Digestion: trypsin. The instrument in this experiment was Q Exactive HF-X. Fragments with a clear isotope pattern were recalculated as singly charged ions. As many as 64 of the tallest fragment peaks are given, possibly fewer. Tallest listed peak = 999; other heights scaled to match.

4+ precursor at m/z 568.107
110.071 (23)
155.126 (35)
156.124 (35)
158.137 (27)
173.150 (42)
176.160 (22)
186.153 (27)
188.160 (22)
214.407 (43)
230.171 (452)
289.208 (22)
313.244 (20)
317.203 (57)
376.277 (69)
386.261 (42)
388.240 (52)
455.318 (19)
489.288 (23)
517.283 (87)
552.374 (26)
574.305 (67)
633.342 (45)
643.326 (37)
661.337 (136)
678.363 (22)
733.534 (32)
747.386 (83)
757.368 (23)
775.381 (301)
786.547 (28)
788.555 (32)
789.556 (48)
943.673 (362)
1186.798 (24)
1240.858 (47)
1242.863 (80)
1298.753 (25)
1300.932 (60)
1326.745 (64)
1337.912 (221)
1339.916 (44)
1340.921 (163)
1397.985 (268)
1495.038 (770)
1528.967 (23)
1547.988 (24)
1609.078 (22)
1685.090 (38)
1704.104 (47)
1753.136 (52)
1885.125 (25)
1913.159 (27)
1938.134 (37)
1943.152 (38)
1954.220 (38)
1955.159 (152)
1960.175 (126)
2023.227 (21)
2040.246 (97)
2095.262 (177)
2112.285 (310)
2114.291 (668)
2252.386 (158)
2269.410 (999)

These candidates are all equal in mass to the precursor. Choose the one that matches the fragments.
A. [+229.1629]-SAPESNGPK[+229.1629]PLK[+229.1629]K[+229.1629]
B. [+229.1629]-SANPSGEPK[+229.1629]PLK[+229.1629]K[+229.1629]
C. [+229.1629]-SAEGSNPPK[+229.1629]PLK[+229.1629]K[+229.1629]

C, namely [+229.1629]-SAEGSNPPK[+229.1629]PLK[+229.1629]K[+229.1629].

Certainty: very high
Peak assignments:
230.171 → cleaved tag
289.208 → a1
317.203 → b1
376.277 → y1
388.240 → b2
489.288 → a3
517.283 → b3
552.374 → int PPK[+229.1629]
574.305 → b4
633.342 → a5
643.326 → b5-H2O
661.337 → b5
733.534 → y2
747.386 → a6
757.368 → b6-H2O
775.381 → b6
943.673 → y4
1298.753 → a9
1300.932 → y5
1326.745 → b9
1397.985 → y6
1495.038 → y7
1609.078 → y8
1753.136 → y10
2269.410 → parent